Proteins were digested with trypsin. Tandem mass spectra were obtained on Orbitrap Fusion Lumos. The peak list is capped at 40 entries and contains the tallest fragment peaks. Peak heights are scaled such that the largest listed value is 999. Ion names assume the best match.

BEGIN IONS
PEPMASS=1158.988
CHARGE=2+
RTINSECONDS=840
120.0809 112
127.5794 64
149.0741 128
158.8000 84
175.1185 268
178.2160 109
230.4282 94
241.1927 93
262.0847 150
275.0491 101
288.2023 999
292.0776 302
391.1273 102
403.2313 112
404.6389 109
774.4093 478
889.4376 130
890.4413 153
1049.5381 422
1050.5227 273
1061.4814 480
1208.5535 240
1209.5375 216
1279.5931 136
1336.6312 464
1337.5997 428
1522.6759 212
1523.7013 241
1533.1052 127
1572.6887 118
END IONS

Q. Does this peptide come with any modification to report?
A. Yes, it is modified: carbamidomethylation on C2 and oxidation on M5.

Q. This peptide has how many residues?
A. Number of residues: 20.

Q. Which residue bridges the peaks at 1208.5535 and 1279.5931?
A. Measured gap 71.0396 versus residue mass 71.0371: a match to alanine (A).

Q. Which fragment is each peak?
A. 175.1185 -> y1 +R | 288.2023 -> y2 +I | 403.2313 -> y3 +D | 774.4093 -> y7 | 889.4376 -> y8 +D | 1061.4814 -> y10 +GD | 1208.5535 -> y11 +F | 1279.5931 -> y12 +A | 1522.6759 -> y14 +WG | 292.0776 -> b2 +MC[Carbamidomethyl] | 262.0847 -> internal NM[Oxidation] | 391.1273 -> internal NM[Oxidation]E | 120.0809 -> imm. F

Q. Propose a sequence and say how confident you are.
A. {"MC[Carbamidomethyl]INM[Oxidation]EWGAFGDDGSLNDIR": 0.98}

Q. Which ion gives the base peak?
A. The signal at m/z 288.2023 corresponds to y2, namely the last 2 residues (IR), charge 1+.

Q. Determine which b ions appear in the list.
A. b2.

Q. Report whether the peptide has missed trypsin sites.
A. The peptide contains none.

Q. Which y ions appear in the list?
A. y1, y2, y3, y7, y8, y10, y11, y12 and y14.